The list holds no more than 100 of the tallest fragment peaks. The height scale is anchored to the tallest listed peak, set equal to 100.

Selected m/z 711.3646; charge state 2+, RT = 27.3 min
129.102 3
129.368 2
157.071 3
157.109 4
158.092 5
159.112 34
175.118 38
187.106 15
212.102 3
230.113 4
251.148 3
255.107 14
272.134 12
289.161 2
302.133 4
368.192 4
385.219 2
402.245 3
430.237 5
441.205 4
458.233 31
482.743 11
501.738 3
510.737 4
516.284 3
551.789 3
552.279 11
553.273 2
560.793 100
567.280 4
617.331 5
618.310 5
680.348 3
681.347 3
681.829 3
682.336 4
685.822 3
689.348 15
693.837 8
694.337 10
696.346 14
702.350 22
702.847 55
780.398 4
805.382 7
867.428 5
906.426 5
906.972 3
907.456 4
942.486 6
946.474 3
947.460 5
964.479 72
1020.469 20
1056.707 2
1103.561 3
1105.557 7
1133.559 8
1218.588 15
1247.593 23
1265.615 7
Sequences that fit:
* SVDRPSYTNLNR: 90%
Mods: none; Calculated mass: 1420.7059 Da; Error: +6.2 ppm; Explained intensity: 82%; Backbone bonds with an ion: 10 of 11; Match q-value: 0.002; Protein: Tubulin alpha chain (tba-1, H2L2E8); Location: 221-232; Specificity: one end was not made by the enzyme; Order taken from the database: S1-V2
Fragment assignments:
157.109: y1-H2O
158.092: y1-NH3
159.112: a2
175.118: y1
187.106: b2
272.134: y2-NH3
289.161: y2
302.133: b3
385.219: y3-NH3
402.245: y3
430.237: a4
441.205: b4-NH3
458.233: b4
482.743: y8++
501.738: b9-H2O++
510.737: b9++
516.284: y4
551.789: y9-H2O++
552.279: y9-NH3++
560.793: y9++
567.280: b10++
617.331: y5
618.310: y10++
702.350: parent-H2O++
702.847: parent-NH3++
780.398: y6
805.382: b7
867.428: y7
906.426: b8
946.474: y8-H2O
947.460: y8-NH3
964.479: y8
1020.469: b9
1103.561: y9-NH3
1105.557: a10
1133.559: b10
1218.588: y10-NH3
1247.593: b11

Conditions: Source species: Caenorhabditis elegans. Conditions of this sample: material: embryos; treatment: heat stress (26 °C); extract: GFP-Trap immunoprecipitation. Digestion was done with trypsin. For these measurements the instrument was Orbitrap Exploris 480 and fragmentation was done by HCD.